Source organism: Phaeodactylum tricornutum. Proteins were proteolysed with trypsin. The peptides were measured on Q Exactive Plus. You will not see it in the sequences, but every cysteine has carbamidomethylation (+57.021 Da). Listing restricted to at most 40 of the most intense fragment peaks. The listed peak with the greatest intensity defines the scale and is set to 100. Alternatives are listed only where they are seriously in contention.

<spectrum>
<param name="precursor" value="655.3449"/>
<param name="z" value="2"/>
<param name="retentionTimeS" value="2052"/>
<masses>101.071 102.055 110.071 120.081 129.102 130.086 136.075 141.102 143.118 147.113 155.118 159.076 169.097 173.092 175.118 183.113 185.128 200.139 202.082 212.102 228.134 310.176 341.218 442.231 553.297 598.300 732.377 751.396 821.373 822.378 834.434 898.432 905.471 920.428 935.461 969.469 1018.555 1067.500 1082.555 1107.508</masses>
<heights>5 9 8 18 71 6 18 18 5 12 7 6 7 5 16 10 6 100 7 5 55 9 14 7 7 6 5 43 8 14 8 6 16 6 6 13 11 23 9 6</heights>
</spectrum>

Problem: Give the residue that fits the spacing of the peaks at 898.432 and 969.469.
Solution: The interval measures 71.037 and matches alanine (A), residue mass 71.037.

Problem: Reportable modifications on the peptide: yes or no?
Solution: Yes, oxidation on M5.

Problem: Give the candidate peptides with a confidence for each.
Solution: NIIAM(ox)PTSGVYK, almost certain

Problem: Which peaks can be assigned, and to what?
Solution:
- 129.102: y1-H2O
- 130.086: y1-NH3
- 136.075: Imm-Y
- 147.113: y1
- 185.128: IA internal
- 200.139: a2
- 228.134: b2
- 310.176: y2
- 341.218: b3
- 442.231: PTSGV internal
- 553.297: y5
- 751.396: y7
- 834.434: y8-CH4SO
- 898.432: y8
- 905.471: y9-CH4SO
- 969.469: y9
- 1018.555: y10-CH4SO
- 1082.555: y10

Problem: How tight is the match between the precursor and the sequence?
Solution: theoretical_mz=655.3447; error=+0.4 ppm.

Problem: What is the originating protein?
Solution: Uncharacterized protein (PTTT1_LOCUS52907, A0A8J9XD33), residues 82 to 93.

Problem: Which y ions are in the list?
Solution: y1, y2, y5, y7, y8, y9 and y10.